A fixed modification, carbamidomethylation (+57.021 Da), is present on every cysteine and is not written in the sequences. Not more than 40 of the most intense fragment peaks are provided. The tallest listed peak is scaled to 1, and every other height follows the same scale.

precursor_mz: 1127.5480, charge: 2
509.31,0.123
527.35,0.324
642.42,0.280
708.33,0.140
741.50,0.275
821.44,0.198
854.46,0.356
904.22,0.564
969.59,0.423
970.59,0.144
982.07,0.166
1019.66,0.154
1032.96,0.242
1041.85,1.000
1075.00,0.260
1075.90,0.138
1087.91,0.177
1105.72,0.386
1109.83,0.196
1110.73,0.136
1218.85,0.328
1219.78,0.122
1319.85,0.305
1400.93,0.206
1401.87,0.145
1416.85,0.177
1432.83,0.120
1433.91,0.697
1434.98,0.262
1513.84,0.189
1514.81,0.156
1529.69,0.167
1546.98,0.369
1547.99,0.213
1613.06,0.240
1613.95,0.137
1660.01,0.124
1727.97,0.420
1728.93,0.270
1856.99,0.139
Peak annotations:
  509.31 y4-18
  527.35 y4
  642.42 y5
  708.33 b6
  741.50 y6
  821.44 b7
  854.46 y7
  904.22 y15(2+)
  969.59 y8
  970.59 y8 M+1
  1041.85 y17(2+)
  1105.72 y9
  1218.85 y10
  1219.78 y10 M+1
  1319.85 y11
  1400.93 b12
  1401.87 b12 M+1
  1416.85 y12-17
  1433.91 y12
  1434.98 y12 M+1
  1513.84 b13
  1514.81 b13 M+1
  1546.98 y13
  1547.99 y13 M+1
  1613.06 b14
  1613.95 b14 M+1
  1660.01 y14
  1727.97 b15
  1728.93 b15 M+1
  1856.99 b16
Call: GDCDFLLNTLK[Label:13C(6)15N(2)]DIVDENEK[Label:13C(6)15N(2)]
Conf.: near certain
Formula: C83[13C]12H152N20[15N]4O36S; Monoisotopic mass: 2253.0806 Da; Matched intensity: 83%; Bond coverage: 14 of 18; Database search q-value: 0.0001

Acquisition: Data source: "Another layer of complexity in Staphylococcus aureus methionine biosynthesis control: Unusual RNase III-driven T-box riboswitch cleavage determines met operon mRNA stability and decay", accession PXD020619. Material from Staphylococcus aureus subsp. aureus str. Newman was analysed. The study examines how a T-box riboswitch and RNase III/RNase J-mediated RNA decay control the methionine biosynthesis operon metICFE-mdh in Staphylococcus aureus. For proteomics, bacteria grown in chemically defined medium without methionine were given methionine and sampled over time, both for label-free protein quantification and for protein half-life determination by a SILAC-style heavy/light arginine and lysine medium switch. Conditions of this sample: strain: Newman; material: cells; medium: chemically defined medium without methionine; treatment: methionine addition after methionine deprivation; dose: 10 mM methionine. Digestion of the proteins employed trypsin. Fragment masses are of low resolution, good to about 0.5 m/z.